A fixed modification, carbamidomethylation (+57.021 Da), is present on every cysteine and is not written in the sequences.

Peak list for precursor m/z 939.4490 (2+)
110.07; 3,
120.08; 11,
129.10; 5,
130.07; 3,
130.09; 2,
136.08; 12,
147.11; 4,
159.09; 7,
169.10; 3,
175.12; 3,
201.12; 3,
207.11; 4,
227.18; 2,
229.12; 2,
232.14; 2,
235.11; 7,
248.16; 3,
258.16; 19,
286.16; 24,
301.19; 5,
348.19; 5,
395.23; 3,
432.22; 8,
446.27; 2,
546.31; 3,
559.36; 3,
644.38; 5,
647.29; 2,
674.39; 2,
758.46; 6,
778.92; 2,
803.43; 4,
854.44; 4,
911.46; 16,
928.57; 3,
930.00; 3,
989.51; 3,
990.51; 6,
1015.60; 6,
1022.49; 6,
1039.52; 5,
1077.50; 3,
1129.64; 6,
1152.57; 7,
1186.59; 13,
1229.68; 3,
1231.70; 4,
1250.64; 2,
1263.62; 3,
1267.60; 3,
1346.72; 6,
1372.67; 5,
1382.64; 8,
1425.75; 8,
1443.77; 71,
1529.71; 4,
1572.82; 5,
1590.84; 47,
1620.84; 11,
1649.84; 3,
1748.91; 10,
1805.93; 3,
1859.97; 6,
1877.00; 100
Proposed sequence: LDYNWFQGPNTFFTK
Posterior probability: 0.99
Modified residues: none
Chemical formula: C91H120N20O24
Intensity explained: 18%
Bonds covered: 9 of 14
Precursor neutral mass: 1876.883 Da
Residues the ladder does not order: L1-D2, Y3-N4, P9-F12
Peaks accounted for: {"147.11": "y1", "248.16": "y2", "395.23": "y3", "854.44": "y7", "911.46": "y8", "1039.52": "y9", "1186.59": "y10", "1372.67": "y11", "229.12": "b2", "129.10": "y1-H2O", "130.09": "y1-NH3", "1022.49": "y9-NH3", "201.12": "a2", "120.08": "immonium F", "136.08": "immonium Y", "159.09": "immonium W"}

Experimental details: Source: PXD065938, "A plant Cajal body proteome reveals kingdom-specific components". The sample originates from Nicotiana benthamiana. The proteins were cleaved with trypsin. Fragments with a clear isotope pattern were recalculated as singly charged ions.